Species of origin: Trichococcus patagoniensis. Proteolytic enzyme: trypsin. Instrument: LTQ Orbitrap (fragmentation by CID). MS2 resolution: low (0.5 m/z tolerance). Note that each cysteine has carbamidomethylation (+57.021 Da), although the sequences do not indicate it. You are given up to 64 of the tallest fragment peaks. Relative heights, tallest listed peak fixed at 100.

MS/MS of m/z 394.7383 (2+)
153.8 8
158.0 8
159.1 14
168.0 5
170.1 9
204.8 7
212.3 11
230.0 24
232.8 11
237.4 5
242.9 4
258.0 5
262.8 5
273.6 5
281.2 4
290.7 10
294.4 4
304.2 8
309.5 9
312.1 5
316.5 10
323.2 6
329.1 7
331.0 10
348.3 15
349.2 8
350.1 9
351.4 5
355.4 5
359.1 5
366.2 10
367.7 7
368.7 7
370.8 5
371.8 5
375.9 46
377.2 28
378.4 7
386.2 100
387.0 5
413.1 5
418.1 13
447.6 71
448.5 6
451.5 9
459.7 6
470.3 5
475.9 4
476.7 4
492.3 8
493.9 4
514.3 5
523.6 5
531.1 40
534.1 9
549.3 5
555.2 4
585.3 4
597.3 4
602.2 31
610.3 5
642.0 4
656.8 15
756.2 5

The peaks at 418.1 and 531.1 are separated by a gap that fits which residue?
The spacing comes out at 113.0. That corresponds to leucine or isoleucine (L/I), residue mass 113.1.

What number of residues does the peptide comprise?
A total of 7 residues.

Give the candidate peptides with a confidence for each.
WAIITGK
Probability correct: 0.90

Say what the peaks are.
230.0 a2, 258.0 b2, 418.1 y4, 531.1 y5, 602.2 y6

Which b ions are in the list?
b2.

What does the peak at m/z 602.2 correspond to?
The annotation at m/z 602.2 is y6, which stands for the last 6 residues (AIITGK), charge 1+.

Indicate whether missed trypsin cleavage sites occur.
No, none.